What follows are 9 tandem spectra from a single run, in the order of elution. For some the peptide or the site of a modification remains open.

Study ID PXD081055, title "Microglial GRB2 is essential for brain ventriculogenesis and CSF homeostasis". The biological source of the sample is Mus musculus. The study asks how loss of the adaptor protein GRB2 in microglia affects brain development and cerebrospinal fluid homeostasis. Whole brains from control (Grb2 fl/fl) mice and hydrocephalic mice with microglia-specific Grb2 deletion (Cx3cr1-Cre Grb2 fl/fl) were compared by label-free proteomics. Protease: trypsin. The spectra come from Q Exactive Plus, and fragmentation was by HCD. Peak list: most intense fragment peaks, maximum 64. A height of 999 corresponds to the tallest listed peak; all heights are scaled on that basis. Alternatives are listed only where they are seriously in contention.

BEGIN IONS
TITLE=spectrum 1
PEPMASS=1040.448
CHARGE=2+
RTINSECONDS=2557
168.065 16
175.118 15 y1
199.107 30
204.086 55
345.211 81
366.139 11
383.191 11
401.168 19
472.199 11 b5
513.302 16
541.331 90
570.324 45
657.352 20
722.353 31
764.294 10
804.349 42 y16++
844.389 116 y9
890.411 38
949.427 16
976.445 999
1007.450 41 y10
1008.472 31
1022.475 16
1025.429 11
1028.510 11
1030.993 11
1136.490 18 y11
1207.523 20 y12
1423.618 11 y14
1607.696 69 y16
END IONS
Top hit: DASPTPSTDAEYPANGSGADR via the M+1 peak
Conf.: 0.90
Not ruled out: none in contention

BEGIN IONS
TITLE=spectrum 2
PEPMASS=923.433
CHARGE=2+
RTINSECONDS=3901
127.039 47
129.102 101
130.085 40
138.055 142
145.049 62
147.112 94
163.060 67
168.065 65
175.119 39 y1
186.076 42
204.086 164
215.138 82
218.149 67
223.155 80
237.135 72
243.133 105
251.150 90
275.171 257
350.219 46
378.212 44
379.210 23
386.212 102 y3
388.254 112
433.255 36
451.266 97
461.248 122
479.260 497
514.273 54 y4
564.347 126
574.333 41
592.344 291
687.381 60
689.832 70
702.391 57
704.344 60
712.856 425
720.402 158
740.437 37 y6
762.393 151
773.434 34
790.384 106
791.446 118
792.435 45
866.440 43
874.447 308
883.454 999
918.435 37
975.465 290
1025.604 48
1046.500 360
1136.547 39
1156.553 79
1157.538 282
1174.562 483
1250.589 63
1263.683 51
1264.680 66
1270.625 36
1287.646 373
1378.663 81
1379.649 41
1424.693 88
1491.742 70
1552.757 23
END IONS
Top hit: APGGAC[Carbamidomethyl]M[Oxidation]QNAMLLQPNR via the M+1 peak
Conf.: 0.20
Not ruled out: APGGAC[Carbamidomethyl]MQNAM[Oxidation]LLQPNR via the M+1 peak - 0.05
The doubt is over which residue is modified.

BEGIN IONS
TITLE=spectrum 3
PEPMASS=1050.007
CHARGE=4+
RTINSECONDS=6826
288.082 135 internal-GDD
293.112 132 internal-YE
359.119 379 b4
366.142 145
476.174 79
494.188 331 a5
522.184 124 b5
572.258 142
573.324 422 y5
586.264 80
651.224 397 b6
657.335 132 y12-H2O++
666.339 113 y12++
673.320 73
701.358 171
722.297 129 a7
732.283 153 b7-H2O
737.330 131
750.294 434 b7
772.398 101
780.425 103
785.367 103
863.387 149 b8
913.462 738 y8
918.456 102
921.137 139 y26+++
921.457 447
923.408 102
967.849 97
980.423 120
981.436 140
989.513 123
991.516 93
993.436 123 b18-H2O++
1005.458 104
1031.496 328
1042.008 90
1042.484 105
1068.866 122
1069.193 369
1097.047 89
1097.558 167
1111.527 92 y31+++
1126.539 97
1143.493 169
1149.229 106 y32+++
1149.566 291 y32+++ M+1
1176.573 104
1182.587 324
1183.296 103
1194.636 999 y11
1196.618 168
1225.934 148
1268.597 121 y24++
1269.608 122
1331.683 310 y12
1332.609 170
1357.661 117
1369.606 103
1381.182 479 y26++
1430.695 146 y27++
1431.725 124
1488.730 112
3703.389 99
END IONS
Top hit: AGDDYEVLELDDVPKENTSGSSSLDQVHPALPNEPTVEK via the M+2 peak
Conf.: 0.90
Not ruled out: none in contention

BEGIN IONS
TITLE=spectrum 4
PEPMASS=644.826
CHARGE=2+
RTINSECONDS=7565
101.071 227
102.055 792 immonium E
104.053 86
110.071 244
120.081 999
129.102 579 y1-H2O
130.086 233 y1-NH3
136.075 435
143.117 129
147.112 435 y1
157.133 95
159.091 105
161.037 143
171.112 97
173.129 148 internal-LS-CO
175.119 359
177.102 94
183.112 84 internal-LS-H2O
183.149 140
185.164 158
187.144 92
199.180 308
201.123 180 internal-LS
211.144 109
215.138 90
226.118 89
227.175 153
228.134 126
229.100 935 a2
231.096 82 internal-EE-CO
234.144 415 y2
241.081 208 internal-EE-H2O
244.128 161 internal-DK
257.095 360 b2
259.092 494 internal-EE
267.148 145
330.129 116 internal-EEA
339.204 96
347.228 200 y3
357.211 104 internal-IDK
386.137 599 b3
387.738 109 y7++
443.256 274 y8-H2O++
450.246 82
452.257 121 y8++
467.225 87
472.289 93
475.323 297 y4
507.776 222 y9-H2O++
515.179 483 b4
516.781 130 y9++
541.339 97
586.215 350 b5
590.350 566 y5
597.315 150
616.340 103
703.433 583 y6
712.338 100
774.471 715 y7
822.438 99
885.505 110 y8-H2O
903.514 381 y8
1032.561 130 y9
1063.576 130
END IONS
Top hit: C[Pyro-carbamidomethyl]IEEAIDKLSK
Conf.: 0.75
Not ruled out: none in contention

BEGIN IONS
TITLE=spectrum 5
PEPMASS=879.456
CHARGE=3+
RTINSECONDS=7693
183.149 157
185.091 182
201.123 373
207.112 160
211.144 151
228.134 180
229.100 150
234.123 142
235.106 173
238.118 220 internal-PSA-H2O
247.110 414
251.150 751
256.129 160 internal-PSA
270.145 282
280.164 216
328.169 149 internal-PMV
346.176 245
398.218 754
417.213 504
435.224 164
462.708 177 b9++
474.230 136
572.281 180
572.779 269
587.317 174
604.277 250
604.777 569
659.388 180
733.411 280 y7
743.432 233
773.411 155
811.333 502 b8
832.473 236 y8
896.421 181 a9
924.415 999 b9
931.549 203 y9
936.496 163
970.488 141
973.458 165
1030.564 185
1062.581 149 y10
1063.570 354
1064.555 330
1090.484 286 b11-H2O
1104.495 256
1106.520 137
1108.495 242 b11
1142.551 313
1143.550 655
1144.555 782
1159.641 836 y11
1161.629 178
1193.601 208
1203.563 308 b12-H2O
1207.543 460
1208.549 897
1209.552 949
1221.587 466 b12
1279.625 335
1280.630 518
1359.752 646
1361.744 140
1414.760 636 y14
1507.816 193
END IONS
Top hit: HSGN[Deamidated]QTGQLPSLPSAPMVVGDSTILK via the M+1 peak
Conf.: 0.60
Not ruled out: HSGNQ[Deamidated]TGQLPSLPSAPMVVGDSTILK via the M+1 peak - 0.15; HSGNQTGQ[Deamidated]LPSLPSAPMVVGDSTILK via the M+1 peak - 0.15

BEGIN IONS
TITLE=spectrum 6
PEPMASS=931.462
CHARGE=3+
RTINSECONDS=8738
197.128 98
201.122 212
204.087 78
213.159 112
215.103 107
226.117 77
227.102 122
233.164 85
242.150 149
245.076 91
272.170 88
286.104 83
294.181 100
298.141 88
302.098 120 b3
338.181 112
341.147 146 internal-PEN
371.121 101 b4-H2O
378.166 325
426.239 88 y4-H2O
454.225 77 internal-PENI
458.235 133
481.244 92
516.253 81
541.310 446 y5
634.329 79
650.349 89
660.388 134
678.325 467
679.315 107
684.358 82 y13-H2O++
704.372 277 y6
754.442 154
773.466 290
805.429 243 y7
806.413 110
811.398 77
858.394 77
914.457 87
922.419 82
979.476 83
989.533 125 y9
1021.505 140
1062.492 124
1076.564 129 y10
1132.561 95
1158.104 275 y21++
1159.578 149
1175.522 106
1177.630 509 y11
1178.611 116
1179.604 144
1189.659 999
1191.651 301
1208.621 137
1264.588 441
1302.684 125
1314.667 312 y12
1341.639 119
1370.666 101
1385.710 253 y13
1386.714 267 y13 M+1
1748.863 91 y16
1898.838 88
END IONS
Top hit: GEDSSPENILTYVAHTSALTYPPATR via the M+2 peak
Conf.: 0.90
Not ruled out: none in contention

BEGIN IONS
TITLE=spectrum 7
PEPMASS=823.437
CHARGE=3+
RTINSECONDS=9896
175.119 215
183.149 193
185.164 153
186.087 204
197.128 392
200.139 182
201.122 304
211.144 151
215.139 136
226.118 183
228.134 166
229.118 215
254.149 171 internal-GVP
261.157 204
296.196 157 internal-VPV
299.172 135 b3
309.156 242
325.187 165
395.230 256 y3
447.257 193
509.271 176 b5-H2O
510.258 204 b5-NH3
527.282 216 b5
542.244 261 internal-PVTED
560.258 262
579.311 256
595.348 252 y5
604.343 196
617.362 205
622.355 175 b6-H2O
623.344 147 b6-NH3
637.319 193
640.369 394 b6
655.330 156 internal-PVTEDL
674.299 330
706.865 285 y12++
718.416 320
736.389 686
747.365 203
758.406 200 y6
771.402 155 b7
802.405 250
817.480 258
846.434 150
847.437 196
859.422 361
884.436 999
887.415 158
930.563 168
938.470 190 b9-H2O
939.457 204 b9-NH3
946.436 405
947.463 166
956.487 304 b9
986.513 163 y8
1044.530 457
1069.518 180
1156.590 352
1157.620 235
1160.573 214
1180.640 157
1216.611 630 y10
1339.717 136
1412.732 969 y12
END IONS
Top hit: QAVIDLMQGVPVTEDLYSIFTK via the M+1 peak
Conf.: 0.90
Not ruled out: none in contention

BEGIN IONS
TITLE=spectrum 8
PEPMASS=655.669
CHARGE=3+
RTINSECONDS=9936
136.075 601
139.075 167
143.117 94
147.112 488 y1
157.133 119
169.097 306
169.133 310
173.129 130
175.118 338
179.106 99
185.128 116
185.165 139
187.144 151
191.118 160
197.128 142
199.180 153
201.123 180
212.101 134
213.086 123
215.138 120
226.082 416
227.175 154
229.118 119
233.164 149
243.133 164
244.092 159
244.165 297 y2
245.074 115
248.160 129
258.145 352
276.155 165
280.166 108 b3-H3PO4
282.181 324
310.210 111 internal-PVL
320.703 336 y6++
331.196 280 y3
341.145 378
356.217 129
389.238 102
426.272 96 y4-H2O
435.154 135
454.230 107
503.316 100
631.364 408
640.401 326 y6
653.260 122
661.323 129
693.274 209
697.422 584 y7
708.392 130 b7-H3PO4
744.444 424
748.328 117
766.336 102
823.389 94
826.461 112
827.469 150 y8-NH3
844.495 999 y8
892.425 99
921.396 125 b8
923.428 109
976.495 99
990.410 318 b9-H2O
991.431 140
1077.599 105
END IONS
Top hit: LPS[Phospho]ISDLDSIFGPVLSPK
Conf.: 0.55
Not ruled out: LPSIS[Phospho]DLDSIFGPVLSPK - 0.30
The doubt is over which residue is modified.

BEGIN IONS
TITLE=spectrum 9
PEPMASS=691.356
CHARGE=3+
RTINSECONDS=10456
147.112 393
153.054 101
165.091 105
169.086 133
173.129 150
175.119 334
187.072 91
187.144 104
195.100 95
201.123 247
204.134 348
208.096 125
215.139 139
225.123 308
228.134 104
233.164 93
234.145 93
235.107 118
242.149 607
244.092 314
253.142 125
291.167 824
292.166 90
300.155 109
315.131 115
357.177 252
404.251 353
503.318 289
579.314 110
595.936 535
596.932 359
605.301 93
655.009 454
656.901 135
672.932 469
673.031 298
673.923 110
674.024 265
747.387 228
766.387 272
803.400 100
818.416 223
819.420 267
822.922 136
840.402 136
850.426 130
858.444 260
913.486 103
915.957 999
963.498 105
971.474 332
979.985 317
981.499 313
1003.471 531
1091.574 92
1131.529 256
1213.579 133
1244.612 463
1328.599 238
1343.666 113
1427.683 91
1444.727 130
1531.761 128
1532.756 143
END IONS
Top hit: unknown